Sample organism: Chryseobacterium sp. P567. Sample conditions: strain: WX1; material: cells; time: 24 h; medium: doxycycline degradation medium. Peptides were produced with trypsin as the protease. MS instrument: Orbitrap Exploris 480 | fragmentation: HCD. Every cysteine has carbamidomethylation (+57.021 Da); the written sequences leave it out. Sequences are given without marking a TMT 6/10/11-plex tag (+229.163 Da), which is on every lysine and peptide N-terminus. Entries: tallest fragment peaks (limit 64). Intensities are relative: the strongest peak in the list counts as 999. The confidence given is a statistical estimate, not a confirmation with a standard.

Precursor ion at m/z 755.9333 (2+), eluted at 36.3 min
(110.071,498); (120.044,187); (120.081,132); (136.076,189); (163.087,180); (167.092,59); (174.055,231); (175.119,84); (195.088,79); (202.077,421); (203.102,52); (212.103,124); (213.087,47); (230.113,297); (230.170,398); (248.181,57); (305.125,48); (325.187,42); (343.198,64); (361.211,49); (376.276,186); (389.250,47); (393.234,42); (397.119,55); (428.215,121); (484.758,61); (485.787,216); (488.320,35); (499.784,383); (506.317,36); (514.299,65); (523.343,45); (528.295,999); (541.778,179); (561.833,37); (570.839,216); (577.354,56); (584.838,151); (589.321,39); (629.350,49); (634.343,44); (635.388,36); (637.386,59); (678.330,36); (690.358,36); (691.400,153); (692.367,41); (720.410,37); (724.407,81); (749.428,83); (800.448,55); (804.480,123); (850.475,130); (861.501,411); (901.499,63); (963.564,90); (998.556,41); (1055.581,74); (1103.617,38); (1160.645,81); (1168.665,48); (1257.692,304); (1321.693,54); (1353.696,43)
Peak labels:
Imm-H: 110.071
Imm-Y: 136.076
internal-GH-CO: 167.092
internal-GH: 195.088
y2-H2O+: 212.103
y2-NH3+: 213.087
y2+: 230.113
cleaved tag: 230.170
y3-H2O+: 325.187
y3+: 343.198
b1+: 393.234
b7++: 499.784
b2+: 506.317
b8++: 528.295
b3+: 577.354
b9++: 584.838
y7-NH3+: 690.358
b4+: 691.400
b5+: 804.480
b6+: 861.501
b7+: 998.556
b8+: 1055.581
b9+: 1168.665
Possible identities:
1) YIANLGHGILPN | 99%
Share of listed intensity explained: 52%
Cleavages seen: 10 of 11
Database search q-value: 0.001
Precursor neutral mass: 1509.852 Da
Order not fixed by the main ion series: P11-N12